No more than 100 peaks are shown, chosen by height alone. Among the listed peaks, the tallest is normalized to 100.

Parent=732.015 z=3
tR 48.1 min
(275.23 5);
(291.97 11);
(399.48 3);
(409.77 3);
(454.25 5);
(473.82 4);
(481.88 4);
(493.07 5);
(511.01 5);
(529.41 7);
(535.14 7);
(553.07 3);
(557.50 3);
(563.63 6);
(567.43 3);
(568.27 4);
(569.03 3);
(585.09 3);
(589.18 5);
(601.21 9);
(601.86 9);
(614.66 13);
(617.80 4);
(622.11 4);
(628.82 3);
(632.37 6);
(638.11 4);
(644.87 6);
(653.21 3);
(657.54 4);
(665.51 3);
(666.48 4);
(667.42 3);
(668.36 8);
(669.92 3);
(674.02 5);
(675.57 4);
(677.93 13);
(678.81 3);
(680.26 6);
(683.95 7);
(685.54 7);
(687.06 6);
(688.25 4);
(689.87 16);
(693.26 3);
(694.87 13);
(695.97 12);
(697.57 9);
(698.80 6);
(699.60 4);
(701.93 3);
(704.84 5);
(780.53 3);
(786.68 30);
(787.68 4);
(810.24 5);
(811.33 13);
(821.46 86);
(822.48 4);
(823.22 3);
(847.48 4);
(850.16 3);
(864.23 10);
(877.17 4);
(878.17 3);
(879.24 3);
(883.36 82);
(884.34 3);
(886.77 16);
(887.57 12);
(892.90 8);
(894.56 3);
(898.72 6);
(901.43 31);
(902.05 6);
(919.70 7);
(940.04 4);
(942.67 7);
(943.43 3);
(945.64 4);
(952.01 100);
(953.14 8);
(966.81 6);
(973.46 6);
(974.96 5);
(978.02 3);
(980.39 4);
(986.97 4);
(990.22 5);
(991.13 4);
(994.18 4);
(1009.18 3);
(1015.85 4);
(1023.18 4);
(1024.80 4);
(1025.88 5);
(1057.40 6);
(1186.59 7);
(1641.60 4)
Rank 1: (cam)-SM(ox)TC(cam)PSTGLEEDVLFHIGK
Estimated confidence: 80%
Close rivals: none close
Ions assigned:
  291.97 b2
  454.25 y4
  529.41 y9++
  553.07 b4
  601.21 y5
  821.46 y15++
  877.17 b8-H2O
  892.90 y16-NH3++ or y16-H2O++
  901.43 y16++
  952.01 y17++
  1057.40 y9
  1186.59 y10

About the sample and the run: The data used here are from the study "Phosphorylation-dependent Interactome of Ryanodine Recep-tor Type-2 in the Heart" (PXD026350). Origin (species): Mus musculus. Recorded for this sample: material: heart ventricle lysate. The peptides come from proteins digested with trypsin. The peptide ions were fragmented by CID; the mass spectrometer was LTQ Orbitrap Discovery. Expect fragment mass errors of up to 0.5 m/z.